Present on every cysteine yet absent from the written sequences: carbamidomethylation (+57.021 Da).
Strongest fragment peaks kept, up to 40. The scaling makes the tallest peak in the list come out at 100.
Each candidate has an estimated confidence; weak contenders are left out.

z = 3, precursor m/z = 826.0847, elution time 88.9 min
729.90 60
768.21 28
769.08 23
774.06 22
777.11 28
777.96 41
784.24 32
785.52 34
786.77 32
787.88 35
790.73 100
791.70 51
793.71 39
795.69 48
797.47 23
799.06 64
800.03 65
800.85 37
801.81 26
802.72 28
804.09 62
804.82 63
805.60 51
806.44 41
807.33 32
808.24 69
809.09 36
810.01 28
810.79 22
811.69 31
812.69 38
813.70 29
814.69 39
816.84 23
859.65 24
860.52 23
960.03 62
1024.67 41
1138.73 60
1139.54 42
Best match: VTDLEAEFIGDYIHLTWTAPGK
Conf.: 0.90
Also possible: none close
Chemical formula: C115H170N26O35; Calculated monoisotopic mass: 2475.2322 Da; Precursor error: +0.0 ppm; Residues whose order the peaks leave open: V1-T2, D3-L4, A6-F8, G10-H14, L15-K22
Matched peaks:
729.90 60 y13++
768.21 28 ?
769.08 23 ?
774.06 22 ?
777.11 28 ?
777.96 41 ?
784.24 32 ?
785.52 34 ?
786.77 32 y14++
787.88 35 ?
790.73 100 ?
791.70 51 ?
793.71 39 ?
795.69 48 ?
797.47 23 ?
799.06 64 ?
800.03 65 ?
800.85 37 ?
801.81 26 ?
802.72 28 b14++
804.09 62 ?
804.82 63 ?
805.60 51 ?
806.44 41 ?
807.33 32 ?
808.24 69 ?
809.09 36 ?
810.01 28 ?
810.79 22 ?
811.69 31 ?
812.69 38 ?
813.70 29 ?
814.69 39 ?
816.84 23 ?
859.65 24 ?
860.52 23 ?
960.03 62 y17++
1024.67 41 y18++
1138.73 60 y20++
1139.54 42 ?

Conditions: Proteins were proteolysed with trypsin. The peptide ions were fragmented by CID. Fragment tolerance: 0.5 m/z.